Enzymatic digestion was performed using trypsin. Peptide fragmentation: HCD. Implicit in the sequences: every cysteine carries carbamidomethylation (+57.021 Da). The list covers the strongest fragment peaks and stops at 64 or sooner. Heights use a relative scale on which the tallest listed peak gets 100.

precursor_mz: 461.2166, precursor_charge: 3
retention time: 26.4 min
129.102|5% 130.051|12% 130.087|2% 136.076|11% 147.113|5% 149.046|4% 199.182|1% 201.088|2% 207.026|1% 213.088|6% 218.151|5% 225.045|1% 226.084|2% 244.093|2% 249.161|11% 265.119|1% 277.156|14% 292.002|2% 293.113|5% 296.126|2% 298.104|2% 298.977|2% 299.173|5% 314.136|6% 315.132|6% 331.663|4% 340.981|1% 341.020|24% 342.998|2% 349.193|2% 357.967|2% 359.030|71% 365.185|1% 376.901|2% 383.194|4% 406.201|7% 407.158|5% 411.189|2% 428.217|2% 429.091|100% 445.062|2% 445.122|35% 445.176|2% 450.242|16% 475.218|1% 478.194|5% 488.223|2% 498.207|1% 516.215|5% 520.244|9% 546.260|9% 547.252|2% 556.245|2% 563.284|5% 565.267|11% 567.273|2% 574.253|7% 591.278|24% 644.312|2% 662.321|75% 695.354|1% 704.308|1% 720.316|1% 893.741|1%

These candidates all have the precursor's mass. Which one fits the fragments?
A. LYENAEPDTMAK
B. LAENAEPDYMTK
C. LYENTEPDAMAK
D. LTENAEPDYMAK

A, namely LYENAEPDTMAK.

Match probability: 0.99
Explained peaks:
y1	147.113
y2	218.151
y3	349.193
y4	450.242
y5	565.267
y6	662.321
y6++	331.663
b2	277.156
b3	406.201
b4	520.244
b5	591.278
b6	720.316
y1-H2O	129.102
y1-NH3	130.087
y5-H2O	547.252
y6-H2O	644.312
b5-NH3	574.253
a2	249.161
a5	563.284
int PDT-H2O	296.126
int PDT	314.136
int ENA	315.132
int YEN	407.158
int PDTM	445.176
int YENA	478.194
int PDTMA	516.215
immonium Y	136.076